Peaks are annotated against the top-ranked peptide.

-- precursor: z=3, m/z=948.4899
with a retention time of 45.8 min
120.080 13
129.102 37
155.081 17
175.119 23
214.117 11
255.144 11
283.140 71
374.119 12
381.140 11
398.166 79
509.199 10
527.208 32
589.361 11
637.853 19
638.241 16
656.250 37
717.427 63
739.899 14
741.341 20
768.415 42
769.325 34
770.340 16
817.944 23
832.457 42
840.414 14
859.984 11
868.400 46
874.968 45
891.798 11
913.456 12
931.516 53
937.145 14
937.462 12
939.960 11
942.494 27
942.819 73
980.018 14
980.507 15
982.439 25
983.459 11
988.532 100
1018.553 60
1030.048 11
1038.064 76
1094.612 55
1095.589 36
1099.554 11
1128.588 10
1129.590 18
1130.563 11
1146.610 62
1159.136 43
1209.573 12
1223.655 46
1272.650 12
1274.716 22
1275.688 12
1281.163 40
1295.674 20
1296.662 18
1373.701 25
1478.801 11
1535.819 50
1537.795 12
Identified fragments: 120.080 [immonium F] | 155.081 [b2] | 175.119 [y1] | 214.117 [internal-VN] | 255.144 [a3] | 283.140 [b3] | 374.119 [internal-DEE] | 381.140 [b4-NH3] | 398.166 [b4] | 509.199 [b5-H2O] | 527.208 [b5] | 589.361 [y5] | 637.853 [y11++] | 638.241 [b6-H2O] | 656.250 [b6] | 717.427 [y6] | 739.899 [y13++] | 741.341 [a7] | 768.415 [y14++] | 769.325 [b7] | 817.944 [y15++] | 832.457 [y7] | 840.414 [b16-H2O++] | 868.400 [b8] | 874.968 [y16++] | 913.456 [b17++] | 931.516 [y8] | 942.494 [precursor-H2O+++] | 942.819 [precursor-NH3+++] | 980.018 [y18-NH3++] | 982.439 [b9] | 988.532 [y18++] | 1018.553 [y9] | 1038.064 [y19++] | 1094.612 [y20++] | 1128.588 [y10-H2O] | 1129.590 [y10-NH3] | 1146.610 [y10] | 1159.136 [y21++] | 1209.573 [b11] | 1223.655 [y22++] | 1272.650 [y23-NH3++] | 1274.716 [y11] | 1281.163 [y23++] | 1373.701 [y25++] | 1478.801 [y13] | 1535.819 [y14]
Call: PGQDEELVNLNVGGFKQSVDQSTLLR
Estimated confidence: 99%
Mods: none | Calculated monoisotopic mass: 2842.4461 Da | Precursor neutral mass: 2842.448 Da | Stretches of unproven order: G14-F15, S22-L25

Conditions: Sample details: run type: standard. The method of fragmentation was HCD. The sample consists of synthetic peptides.